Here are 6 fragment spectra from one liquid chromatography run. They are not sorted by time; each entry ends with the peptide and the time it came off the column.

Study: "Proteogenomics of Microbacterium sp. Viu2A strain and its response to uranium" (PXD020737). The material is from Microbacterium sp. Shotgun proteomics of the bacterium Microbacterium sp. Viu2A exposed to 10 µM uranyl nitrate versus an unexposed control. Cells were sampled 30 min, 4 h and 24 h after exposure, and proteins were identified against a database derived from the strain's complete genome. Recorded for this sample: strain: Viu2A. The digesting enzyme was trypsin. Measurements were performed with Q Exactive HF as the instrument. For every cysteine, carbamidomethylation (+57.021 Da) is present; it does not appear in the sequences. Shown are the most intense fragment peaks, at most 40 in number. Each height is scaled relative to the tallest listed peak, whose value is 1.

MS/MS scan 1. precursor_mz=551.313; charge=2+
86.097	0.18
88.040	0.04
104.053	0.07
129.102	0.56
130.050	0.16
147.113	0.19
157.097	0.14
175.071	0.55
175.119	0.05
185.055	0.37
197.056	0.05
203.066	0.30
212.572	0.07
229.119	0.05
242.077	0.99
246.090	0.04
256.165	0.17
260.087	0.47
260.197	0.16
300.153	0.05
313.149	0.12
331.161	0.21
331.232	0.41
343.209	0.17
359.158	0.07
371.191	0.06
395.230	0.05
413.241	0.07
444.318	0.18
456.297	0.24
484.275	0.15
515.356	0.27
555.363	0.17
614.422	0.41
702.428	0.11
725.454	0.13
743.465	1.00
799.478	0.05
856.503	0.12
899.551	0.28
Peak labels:
  147.113 y1
  260.197 y2
  331.232 y3
  444.318 y4
  515.356 y5
  614.422 y6
  743.465 y7
  899.551 y9
  203.066 b2
  260.087 b3
  359.158 b4
  129.102 y1-H2O
  725.454 y7-H2O
  185.055 b2-H2O
  242.077 b3-H2O
  88.040 a1
  175.071 a2
  331.161 a4
  157.097 internal GV
  229.119 internal VE
  256.165 internal AIA
  300.153 internal EVA
  413.241 internal EVAI
  86.097 immonium L/I
Likeliest peptide: DSGVEVAIALK, probability 99%
Recorded at 72.7 min

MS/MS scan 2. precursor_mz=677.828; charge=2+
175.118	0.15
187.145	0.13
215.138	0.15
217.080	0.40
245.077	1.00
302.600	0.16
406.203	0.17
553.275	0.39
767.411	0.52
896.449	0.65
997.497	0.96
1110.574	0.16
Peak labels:
  175.118 y1
  406.203 y4
  553.275 y5
  767.411 y7
  896.449 y8
  997.497 y9
  1110.574 y10
  245.077 b2
  217.080 a2
  187.145 internal IT-CO
  215.138 internal IT
Likeliest peptide: DEITETIFSGSR, probability 99%
Recorded at 85.6 min

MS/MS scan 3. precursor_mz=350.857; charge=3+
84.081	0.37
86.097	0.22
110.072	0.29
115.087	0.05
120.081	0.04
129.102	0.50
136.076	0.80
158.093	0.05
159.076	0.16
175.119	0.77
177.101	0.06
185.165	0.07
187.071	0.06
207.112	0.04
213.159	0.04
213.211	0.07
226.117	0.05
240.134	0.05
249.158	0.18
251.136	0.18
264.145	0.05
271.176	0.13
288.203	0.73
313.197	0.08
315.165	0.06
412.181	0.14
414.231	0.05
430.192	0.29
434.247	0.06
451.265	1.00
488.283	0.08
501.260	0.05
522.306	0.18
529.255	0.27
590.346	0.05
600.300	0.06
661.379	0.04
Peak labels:
  175.119 y1
  288.203 y2
  451.265 y3
  522.306 y4
  187.071 b2
  315.165 b3
  430.192 b4
  529.255 b5
  600.300 b6
  158.093 y1-NH3
  271.176 y2-NH3
  412.181 b4-H2O
  159.076 a2
  414.231 internal KDVA
  84.081 immonium K-NH3
  86.097 immonium L/I
  136.076 immonium Y
Likeliest peptide: GEKDVAYLR, probability 99%
Recorded at 27.1 min

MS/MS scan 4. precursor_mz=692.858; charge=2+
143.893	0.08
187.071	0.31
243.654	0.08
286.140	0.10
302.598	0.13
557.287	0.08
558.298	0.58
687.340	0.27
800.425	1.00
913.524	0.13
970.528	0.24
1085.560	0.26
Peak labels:
  558.298 y5
  687.340 y6
  800.425 y7
  970.528 y9
  1085.560 y10
  187.071 b2
  286.140 internal LDG
Likeliest peptide: GELDGIIEPANTR, probability 99%
Recorded at 68.1 min

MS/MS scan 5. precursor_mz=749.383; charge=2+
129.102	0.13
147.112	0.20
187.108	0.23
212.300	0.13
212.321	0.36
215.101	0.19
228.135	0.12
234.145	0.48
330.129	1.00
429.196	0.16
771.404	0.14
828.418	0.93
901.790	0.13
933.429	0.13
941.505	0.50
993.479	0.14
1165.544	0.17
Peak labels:
  147.112 y1
  234.145 y2
  771.404 y7
  828.418 y8
  941.505 y9
  215.101 b2
  330.129 b3
  429.196 b4
  1165.544 b11
  129.102 y1-H2O
  187.108 a2
  228.135 internal VQ
Likeliest peptide: VDDVQLGHEATVSK, probability 99%
Recorded at 33.3 min

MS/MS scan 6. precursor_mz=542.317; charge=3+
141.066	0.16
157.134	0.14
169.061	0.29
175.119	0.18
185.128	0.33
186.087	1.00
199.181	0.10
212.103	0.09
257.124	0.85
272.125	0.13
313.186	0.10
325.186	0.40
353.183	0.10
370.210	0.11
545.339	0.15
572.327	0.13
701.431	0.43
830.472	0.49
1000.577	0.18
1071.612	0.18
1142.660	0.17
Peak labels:
  175.119 y1
  545.339 y4
  701.431 y6
  830.472 y7
  1000.577 y9
  1071.612 y10
  1142.660 y11
  186.087 b2
  257.124 b3
  370.210 b4
  169.061 b2-NH3
  353.183 b4-NH3
  157.134 internal AL-CO
  185.128 internal AL
  313.186 internal IAAG
Likeliest peptide: ANALIAAGLEGVKLER, probability 99%
Recorded at 82.5 min